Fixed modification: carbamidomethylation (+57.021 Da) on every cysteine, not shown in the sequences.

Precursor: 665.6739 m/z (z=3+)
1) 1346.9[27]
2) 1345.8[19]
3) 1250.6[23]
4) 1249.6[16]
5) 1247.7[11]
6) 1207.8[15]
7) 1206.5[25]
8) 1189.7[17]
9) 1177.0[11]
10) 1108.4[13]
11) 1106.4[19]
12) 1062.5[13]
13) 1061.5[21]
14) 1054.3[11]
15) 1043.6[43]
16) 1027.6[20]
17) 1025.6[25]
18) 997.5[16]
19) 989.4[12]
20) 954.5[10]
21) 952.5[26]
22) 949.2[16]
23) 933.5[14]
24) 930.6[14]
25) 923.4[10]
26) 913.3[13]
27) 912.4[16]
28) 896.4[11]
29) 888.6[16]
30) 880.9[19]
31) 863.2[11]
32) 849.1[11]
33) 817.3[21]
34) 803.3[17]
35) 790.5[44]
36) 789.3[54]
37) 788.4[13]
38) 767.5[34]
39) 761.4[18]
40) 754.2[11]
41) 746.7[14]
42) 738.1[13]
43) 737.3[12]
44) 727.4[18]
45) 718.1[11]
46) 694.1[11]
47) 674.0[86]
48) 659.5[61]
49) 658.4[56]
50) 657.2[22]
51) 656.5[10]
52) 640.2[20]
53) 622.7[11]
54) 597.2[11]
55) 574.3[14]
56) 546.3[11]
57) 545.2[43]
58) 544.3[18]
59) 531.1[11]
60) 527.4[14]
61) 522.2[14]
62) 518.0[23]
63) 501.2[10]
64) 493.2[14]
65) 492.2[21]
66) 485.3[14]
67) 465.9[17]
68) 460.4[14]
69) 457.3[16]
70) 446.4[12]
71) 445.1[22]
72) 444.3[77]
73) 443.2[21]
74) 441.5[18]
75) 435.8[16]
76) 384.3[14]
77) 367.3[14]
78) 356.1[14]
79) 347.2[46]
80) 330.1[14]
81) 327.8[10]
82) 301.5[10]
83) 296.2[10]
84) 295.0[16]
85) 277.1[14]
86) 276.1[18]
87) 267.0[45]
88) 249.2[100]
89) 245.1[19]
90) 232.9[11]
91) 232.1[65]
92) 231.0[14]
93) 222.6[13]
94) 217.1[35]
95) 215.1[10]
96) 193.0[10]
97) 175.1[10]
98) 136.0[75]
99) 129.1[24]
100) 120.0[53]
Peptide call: EFPFKPPSIYMITPN(deam)GR, probability 0.99
Modifications: deamidation on N15
Monoisotopic mass: 1993.9972 Da
Mass error: +1.4 ppm
Intensity explained: 44%
Backbone bonds with an ion: 13 of 16
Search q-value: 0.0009
Protein's organism: Homo sapiens
Measured neutral mass: 1994.000 Da
Identified fragments: 175.1 y1, 232.1 y2, 347.2 y3, 444.3 y4, 545.2 y5, 658.4 y6, 789.3 y7, 952.5 y8, 1249.6 y11, 1346.9 y12, 674.0 y12^2, 738.1 y13^2, 933.5 y16^2, 930.6 b8, 465.9 b8^2, 1043.6 b9, 522.2 b9^2, 1206.5 b10, 215.1 y2-NH3, 356.1 b3-H2O, 767.5 b13-H2O^2, 249.2 a2, 120.0 imm. F, 136.0 imm. Y, 445.1 y4 M+1, 546.3 y5 M+1

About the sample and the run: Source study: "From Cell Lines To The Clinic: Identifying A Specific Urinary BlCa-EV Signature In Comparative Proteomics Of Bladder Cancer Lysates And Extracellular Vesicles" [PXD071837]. Material from Homo sapiens was analysed. Proteins were digested with trypsin. The measurements used Orbitrap Eclipse as the mass spectrometer and HCD for fragmentation. The fragment scans are low resolution (about ±0.5 m/z).